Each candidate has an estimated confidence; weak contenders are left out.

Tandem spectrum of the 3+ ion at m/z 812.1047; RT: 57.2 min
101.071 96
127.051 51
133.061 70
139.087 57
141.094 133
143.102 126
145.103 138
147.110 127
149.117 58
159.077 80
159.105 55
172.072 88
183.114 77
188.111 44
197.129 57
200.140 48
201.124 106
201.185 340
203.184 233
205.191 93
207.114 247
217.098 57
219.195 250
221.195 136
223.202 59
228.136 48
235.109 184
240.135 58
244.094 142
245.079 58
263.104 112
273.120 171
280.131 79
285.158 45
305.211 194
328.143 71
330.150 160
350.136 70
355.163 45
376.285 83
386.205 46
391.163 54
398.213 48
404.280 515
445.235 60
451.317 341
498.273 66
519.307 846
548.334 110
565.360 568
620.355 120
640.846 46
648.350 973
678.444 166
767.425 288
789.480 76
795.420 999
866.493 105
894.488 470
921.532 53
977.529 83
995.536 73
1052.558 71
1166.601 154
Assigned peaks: 451.317 [y1 +K[iTRAQ8plex]], 565.360 [y2 +N], 678.444 [y3 +I], 921.532 [y5 +DQ], 404.280 [b1 +[iTRAQ8plex]-V], 519.307 [b2 +D], 648.350 [b3 +E], 795.420 [b4 +F], 894.488 [b5 +V], 995.536 [b6 +T], 1052.558 [b7 +G], 1166.601 [b8 +N], 548.334 [y2-NH3], 789.480 [y4-NH3], 977.529 [b6-H2O], 376.285 [a1], 620.355 [a3], 767.425 [a4], 866.493 [a5], 159.077 [int. TG], 172.072 [int. GN], 183.114 [int. VT-H2O], 200.140 [int. NL-CO], 201.124 [int. VT], 207.114 [int. SF-CO], 217.098 [int. SF-H2O], 228.136 [int. NL], 235.109 [int. SF], 244.094 [int. DQ], 245.079 [int. DE], 263.104 [int. FD], 273.120 [int. TGN], 285.158 [int. GNL], 350.136 [int. SFD], 386.205 [int. TGNL], 391.163 [int. FDQ], 101.071 [imm Q], 305.211 [whole tag]
Proposed peptide: [iTRAQ8plex]-VDEFVTGNLSFDQINK[iTRAQ8plex] (0.99)
Elemental formula: C95[13C]14H172N26[15N]2O34
Calculated mass: 2433.3001 Da
Error: -3.2 ppm
Intensity explained: 75%
Backbone bonds with an ion: 12 of 15
Observed mass: 2433.292 Da

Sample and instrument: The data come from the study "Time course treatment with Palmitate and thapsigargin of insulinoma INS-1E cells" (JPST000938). The sample was obtained from Rattus rattus. The sample: material: INS-1E insulinoma cells; strain: INS-1E. Proteolysis: trypsin. The instrument in this experiment was LTQ Orbitrap Velos; ions were fragmented by HCD.